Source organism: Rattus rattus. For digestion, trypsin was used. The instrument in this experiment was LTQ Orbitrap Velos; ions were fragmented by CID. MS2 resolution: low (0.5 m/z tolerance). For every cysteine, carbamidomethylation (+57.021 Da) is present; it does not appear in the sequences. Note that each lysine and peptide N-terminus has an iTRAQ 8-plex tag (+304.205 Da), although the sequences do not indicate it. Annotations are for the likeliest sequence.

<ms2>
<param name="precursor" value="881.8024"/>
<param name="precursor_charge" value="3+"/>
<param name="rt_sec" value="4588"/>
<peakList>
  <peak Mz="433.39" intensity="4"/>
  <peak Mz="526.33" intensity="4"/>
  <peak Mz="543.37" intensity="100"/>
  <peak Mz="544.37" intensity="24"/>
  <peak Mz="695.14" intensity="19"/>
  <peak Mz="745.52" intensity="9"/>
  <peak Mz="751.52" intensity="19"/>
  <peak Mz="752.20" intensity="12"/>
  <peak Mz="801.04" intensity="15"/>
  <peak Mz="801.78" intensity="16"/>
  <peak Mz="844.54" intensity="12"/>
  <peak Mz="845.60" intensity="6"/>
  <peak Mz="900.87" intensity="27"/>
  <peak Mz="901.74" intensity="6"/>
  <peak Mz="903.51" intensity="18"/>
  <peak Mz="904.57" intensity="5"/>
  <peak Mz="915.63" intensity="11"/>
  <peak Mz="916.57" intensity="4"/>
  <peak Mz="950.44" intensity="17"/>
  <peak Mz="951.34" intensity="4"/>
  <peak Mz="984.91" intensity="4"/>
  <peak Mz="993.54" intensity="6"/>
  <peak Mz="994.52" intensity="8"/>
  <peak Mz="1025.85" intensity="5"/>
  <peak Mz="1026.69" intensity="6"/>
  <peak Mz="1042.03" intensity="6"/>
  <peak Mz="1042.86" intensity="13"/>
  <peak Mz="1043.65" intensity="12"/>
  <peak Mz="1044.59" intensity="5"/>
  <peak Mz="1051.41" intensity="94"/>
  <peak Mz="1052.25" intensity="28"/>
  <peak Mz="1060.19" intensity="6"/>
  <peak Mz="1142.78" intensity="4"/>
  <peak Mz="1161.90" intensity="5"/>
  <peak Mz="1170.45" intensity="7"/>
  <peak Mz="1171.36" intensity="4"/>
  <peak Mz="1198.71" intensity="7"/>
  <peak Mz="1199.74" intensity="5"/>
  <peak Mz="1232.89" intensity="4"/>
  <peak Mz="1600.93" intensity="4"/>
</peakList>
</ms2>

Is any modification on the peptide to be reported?
No reportable modification.

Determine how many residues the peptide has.
Residues: 21.

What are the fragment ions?
433.39 = b1, 526.33 = y5-NH3, 543.37 = y5, 695.14 = b9^2 or y19^3, 745.52 = y7, 751.52 = b10^2, 801.04 = b11^2, 844.54 = y8, 845.60 = y8 13C, 900.87 = b13^2, 903.51 = b5, 904.57 = b5 13C, 915.63 = y9, 916.57 = y9 13C, 950.44 = b14^2, 993.54 = b15^2, 1026.69 = y10-NH3, 1051.41 = b16^2, 1142.78 = y11, 1600.93 = b11

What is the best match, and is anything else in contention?
QQNLDRLSELVQAVSDPSSPR
Reliability: secure, 99%

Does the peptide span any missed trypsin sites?
Cleavage was missed after R6, for a total of 1.

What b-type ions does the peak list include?
b1, b5, b10, b11, b13, b14, b15 and b16.